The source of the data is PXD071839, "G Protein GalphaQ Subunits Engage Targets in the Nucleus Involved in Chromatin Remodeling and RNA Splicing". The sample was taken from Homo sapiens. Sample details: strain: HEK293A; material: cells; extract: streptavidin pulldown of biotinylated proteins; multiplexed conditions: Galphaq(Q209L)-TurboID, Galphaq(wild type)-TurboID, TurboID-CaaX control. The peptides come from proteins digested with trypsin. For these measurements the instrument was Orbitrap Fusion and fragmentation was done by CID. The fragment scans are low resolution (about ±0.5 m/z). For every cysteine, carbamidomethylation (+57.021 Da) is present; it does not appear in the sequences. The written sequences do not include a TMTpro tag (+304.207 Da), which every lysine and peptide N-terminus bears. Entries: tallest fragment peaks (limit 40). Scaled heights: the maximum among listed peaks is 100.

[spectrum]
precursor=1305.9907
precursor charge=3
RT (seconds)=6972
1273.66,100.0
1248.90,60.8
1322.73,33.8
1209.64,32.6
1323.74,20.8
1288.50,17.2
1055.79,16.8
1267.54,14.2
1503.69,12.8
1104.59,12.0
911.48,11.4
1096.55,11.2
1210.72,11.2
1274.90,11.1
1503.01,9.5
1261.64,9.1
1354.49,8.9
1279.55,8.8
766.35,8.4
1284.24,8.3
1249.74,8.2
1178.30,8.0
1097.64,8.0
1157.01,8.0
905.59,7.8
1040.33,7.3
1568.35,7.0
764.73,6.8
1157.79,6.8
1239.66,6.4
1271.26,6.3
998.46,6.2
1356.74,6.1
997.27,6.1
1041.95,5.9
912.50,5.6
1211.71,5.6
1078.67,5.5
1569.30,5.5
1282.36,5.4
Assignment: DSGSDTASAIIPSTTPSVDS[Phospho]DDESVVKDK
Confidence: low, 50%
Alternative assignments: DSGSDTASAIIPSTTPSVDSDDES[Phospho]VVKDK - very low, 15%; DSGSDTASAIIPSTTPS[Phospho]VDSDDESVVKDK - very low, 15%; none of these - very low, 20%
Same sequence; the site is what is uncertain.
Organism: Homo sapiens; Precursor neutral mass: 3914.950 Da
Explained peaks, taking the likeliest candidate:
| m/z | ion |
|---|---|
| 1273.66 | precursor-H3PO4+++ |
| 1248.90 | y18-H3PO4++ or y17++ |
| 1322.73 | b11 |
| 1209.64 | b10 |
| 1323.74 | b11 M+1 |
| 1055.79 | y14-H3PO4++ |
| 1104.59 | y14++ |
| 1096.55 | b9 |
| 1210.72 | b10 M+1 |
| 1354.49 | y19++ |
| 766.35 | b5 |
| 905.59 | y10++ |
| 1078.67 | b9-H2O |